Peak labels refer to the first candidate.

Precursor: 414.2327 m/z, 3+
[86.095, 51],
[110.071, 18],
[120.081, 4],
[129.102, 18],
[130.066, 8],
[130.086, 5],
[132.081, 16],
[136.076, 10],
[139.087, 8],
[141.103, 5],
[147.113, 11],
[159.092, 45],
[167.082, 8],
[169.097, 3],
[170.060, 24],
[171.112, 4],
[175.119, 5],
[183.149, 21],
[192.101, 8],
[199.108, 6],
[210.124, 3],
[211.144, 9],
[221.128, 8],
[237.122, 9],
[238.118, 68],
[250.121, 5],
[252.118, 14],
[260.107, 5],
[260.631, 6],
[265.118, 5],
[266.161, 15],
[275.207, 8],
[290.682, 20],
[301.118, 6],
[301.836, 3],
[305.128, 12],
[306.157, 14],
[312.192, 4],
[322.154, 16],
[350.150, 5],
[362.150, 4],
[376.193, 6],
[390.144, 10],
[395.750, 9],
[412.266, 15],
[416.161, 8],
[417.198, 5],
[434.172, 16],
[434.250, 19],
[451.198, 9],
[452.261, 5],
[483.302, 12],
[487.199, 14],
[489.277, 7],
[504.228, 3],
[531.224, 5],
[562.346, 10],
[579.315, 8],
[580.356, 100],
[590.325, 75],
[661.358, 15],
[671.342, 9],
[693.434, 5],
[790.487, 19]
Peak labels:
86.10 immonium L/I
110.07 immonium H
129.10 y1-H2O
130.09 y1-NH3
136.08 immonium Y
147.11 y1
159.09 immonium W
275.21 y2
290.68 y5²⁺
306.16 internal-PAH
312.19 internal-TPL
322.15 a2
350.15 b2
395.75 y7²⁺
412.27 y3
434.25 internal-PAHK
451.20 b3
483.30 y4
580.36 y5
693.43 y6
790.49 y7
Suggested sequence: WYTPLPAHKK [confident, 99%]
Monoisotopic mass: 1239.6764 Da; Bond coverage: 8 of 9; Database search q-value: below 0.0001; Source protein: SKI2 protein (SMACR_06856, A0A8S8ZM36); Organism: Sordaria macrospora; Measured neutral mass: 1239.676 Da; Residues whose order the peaks leave open: W1-Y2

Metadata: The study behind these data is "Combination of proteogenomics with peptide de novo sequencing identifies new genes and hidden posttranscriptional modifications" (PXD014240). Species of origin: Sordaria macrospora. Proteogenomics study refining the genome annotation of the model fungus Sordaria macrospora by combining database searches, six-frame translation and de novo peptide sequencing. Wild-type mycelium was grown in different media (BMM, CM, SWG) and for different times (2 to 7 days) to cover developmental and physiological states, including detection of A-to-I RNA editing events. Sample conditions: strain: R19027 (wild type); genotype: wild type; genome: PRJNA391581; material: mycelium; time: 7 days; medium: BMM liquid medium; method: trypsin digestion, pH 8. The sample was digested using trypsin.